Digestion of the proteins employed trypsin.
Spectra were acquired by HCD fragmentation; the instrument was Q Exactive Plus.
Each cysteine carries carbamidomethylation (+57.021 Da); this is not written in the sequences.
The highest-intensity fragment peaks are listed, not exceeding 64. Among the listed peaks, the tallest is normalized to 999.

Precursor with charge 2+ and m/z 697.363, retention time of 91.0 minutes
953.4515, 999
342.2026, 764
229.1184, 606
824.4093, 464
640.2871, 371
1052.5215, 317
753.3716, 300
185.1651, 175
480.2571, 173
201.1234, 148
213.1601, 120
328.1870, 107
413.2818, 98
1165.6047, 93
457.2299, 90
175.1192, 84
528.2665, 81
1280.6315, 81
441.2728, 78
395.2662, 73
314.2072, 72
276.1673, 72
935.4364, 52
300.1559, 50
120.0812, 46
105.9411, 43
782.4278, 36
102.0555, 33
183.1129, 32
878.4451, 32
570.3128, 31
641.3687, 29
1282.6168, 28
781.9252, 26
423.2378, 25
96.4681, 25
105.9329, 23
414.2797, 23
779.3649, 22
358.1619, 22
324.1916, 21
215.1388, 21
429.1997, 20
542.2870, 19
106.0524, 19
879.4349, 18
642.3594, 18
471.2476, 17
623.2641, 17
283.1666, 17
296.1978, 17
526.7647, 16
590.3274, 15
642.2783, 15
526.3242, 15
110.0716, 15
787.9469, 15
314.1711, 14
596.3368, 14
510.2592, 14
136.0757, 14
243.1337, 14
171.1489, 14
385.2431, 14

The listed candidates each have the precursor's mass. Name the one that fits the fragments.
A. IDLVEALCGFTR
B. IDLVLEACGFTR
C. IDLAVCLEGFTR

A = IDLVEALCGFTR. b and y ions with a match: 16 for A, 13 for B and 10 for C.

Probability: 99%
Peaks accounted for:
  102.0555 imm(E)
  120.0812 imm(F)
  175.1192 y1
  185.1651 LV-28 internal
  201.1234 a2
  213.1601 LV internal
  229.1184 b2
  276.1673 y2
  300.1559 VEA internal
  314.1711 EAL internal
  314.2072 a3
  324.1916 b3-18
  328.1870 DLV internal
  342.2026 b3
  423.2378 y3
  441.2728 b4
  457.2299 DLVE internal
  480.2571 y4
  526.7647 y9^2
  570.3128 b5
  623.2641 y5-17
  640.2871 y5
  753.3716 y6
  824.4093 y7
  935.4364 y8-18
  953.4515 y8
  1052.5215 y9
  1165.6047 y10
  1280.6315 y11